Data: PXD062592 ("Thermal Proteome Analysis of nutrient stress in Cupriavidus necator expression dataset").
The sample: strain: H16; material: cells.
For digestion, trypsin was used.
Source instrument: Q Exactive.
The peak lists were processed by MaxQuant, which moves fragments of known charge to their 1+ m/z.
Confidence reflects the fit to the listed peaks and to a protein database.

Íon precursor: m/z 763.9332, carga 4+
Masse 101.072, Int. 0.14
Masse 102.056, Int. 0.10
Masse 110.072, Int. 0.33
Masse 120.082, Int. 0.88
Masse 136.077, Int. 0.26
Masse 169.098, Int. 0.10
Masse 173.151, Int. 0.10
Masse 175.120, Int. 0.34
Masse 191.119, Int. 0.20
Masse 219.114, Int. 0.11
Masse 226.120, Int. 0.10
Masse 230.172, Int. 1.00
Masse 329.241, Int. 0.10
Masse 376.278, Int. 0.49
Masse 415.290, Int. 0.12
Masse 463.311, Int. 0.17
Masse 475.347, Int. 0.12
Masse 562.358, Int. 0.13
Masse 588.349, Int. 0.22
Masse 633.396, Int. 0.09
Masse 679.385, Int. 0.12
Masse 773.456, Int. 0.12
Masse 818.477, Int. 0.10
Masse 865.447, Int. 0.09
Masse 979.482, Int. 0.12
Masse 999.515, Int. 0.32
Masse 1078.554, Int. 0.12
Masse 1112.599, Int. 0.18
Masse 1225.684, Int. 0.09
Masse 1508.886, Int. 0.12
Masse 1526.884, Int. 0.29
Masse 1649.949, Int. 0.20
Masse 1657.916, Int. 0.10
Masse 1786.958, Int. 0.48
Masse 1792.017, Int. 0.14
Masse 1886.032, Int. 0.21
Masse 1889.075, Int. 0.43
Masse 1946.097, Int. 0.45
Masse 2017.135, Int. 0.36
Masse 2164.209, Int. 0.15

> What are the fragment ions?
y1 = 175.120, y5 = 588.349, y8 = 979.482, y9 = 1078.554, y12 = 1649.949, y14 = 1792.017, y15 = 1889.075, y16 = 1946.097, y17 = 2017.135, y18 = 2164.209, b2 = 219.114, b4 = 633.396, b6 = 818.477, a2 = 191.119, int(PA) = 169.098, int(AGP) = 226.120, int(GK[TMT6plex]) = 415.290, int(FGK[TMT6plex]) = 562.358, imm(Q) = 101.072, imm(E) = 102.056, imm(F) = 120.082, tag ion = 230.172

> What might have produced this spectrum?
AFGK[TMT6plex]QGAFAGPAATLK[TMT6plex]VFEDNSLVR
Posterior probability: 99%
Other contenders: none in contention

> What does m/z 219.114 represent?
m/z 219.114 is due to b2, that is, the first 2 residues (AF), charge 1+.

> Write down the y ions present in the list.
y1, y5, y8, y9, y12, y14, y15, y16, y17 and y18.

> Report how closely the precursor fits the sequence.
Calculation gives m/z 763.9301, hence an error of +4.1 ppm.

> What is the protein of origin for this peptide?
Putative 4-hydroxy-4-methyl-2-oxoglutarate aldolase (H16_A2230, Q0K9J4), residues 30 to 54.